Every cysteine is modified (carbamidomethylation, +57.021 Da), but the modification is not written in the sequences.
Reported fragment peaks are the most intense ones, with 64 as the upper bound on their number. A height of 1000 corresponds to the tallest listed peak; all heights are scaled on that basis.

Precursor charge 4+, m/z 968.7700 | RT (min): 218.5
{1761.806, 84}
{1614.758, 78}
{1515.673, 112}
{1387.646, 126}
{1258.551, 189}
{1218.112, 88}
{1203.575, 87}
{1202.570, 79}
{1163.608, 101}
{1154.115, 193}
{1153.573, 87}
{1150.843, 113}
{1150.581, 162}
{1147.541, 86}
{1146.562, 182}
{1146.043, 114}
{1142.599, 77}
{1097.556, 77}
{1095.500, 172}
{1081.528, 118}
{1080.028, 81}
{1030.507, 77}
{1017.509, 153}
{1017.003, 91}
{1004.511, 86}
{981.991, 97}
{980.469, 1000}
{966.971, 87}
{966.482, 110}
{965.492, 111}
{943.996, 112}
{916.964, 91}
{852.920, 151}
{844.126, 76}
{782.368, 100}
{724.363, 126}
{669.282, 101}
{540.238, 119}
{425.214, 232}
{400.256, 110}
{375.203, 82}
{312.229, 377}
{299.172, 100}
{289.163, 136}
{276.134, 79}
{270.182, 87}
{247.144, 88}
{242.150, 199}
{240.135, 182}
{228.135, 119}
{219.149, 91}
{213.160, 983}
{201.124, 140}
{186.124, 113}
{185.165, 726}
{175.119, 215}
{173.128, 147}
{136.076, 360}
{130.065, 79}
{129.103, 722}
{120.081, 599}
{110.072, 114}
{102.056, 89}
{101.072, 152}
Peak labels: 175.119 is y1; 425.214 is y3; 540.238 is y4; 669.282 is y5; 782.368 is y6; 980.469 is y8; 1095.500 is y9; 1258.551 is y10; 1515.673 is y12; 1614.758 is y13; 1761.806 is y14; 966.482 is y16++; 1030.507 is y17++; 1080.028 is y18++; 1153.573 is y19++; 213.160 is b2; 312.229 is b3; 185.165 is a2; 173.128 is int. TV-CO; 186.124 is int. GK; 201.124 is int. TV; 219.149 is int. FV-CO; 228.135 is int. VQ; 247.144 is int. FV; 270.182 is int. VLG; 276.134 is int. QF; 299.172 is int. QGI; 375.203 is int. VQF; 400.256 is int. KSAL; 101.072 is immonium Q; 102.056 is immonium E; 120.081 is immonium F; 136.076 is immonium Y
Peptide: LVVLGSGGVGKSALTVQFVQGIFVEKYDPTIEDSYR (strong)
Formula: C177H279N43O54 | Backbone bonds with an ion: 17 of 35

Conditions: Sample from Homo sapiens. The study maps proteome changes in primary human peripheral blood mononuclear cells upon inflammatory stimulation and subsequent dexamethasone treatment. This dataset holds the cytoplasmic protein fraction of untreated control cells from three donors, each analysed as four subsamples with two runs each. Conditions of this sample: material: peripheral blood mononuclear cells; treatment: untreated control; extract: cytoplasmic proteins; method: LC-MS/MS, Q Exactive. The digesting enzyme was trypsin. Peptide fragmentation: HCD.